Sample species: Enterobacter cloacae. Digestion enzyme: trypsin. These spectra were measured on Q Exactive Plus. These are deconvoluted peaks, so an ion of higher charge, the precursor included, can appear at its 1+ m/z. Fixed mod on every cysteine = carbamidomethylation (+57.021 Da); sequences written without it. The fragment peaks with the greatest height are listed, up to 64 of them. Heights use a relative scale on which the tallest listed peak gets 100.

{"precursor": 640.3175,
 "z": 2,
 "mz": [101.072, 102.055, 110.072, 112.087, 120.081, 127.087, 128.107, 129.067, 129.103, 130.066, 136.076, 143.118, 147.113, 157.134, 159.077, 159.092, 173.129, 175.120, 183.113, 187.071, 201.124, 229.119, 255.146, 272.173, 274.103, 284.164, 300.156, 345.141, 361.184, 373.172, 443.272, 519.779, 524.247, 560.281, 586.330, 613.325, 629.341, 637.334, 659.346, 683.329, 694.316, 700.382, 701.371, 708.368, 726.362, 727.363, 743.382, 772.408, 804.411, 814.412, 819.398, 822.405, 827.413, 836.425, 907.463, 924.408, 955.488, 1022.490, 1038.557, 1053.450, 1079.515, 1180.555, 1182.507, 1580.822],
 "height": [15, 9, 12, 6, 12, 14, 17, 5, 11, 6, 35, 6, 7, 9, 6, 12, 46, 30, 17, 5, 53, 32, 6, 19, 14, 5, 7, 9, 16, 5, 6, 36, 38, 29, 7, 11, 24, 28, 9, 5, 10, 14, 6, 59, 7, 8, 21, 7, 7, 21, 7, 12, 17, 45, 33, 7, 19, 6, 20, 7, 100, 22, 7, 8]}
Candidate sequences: {"VTGDAQALYGER": 0.99}
Theoretical neutral mass: 1278.6204 Da | Precursor error: +0.0 ppm | Backbone bonds with an ion: 10 of 11 | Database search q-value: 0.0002 | Source protein: Bifunctional protein Aas (aas, A0A7H8UGK1) | Location: 18-29 | Organism: Enterobacter cloacae | Residues whose order the peaks leave open: G10-E11
Identified fragments: 101.072 immonium Q | 102.055 immonium E | 112.087 immonium R-NH3 | 136.076 immonium Y | 159.077 int. TG | 173.129 a2+ | 175.120 y1+ | 183.113 b2-H2O+ | 187.071 int. DA | 201.124 b2+ | 274.103 int. TGD | 345.141 int. TGDA | 361.184 y3+ | 373.172 b4+ | 524.247 y4+ | 637.334 y5+ | 708.368 y6+ | 819.398 y7-NH3+ | 836.425 y7+ | 907.463 y8+ | 1022.490 y9+ | 1079.515 y10+ | 1180.555 y11+